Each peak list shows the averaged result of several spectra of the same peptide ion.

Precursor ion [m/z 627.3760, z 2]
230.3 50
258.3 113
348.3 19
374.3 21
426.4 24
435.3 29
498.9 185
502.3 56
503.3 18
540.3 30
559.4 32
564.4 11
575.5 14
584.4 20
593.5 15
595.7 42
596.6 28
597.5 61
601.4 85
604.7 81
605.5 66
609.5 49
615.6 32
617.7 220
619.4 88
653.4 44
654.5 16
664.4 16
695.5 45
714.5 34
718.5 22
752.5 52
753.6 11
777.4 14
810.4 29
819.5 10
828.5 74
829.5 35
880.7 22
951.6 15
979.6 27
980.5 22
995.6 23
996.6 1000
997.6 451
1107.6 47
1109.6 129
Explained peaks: 374.3 is y3 +AQR | 502.3 is y4 +Q | 601.4 is y5 +V | 714.5 is y6 +L | 828.5 is y7 +N | 996.6 is y9 +PA | 498.9 is y9++ | 258.3 is b1 +[iTRAQ4plex]-L | 426.4 is b3 +PA | 540.3 is b4 +N | 653.4 is b5 +L | 752.5 is b6 +V | 880.7 is b7 +Q | 951.6 is b8 +A | 810.4 is y7-H2O | 979.6 is y9-NH3 | 230.3 is a1 | 503.3 is y4 isotope | 654.5 is b5 isotope | 753.6 is b6 isotope | 829.5 is y7 isotope | 997.6 is y9 isotope
Candidate sequences: {"[iTRAQ4plex]-LPANLVQAQR": "confident"}
Matched intensity: 68% | Bond coverage: 7 of 9 | Order not shown by the fragments: P2-A3, Q9-R10

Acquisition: In terms of species, the sample is from Arabidopsis thaliana. Fragmentation technique: CID. The fragment scans are low resolution (about ±0.5 m/z).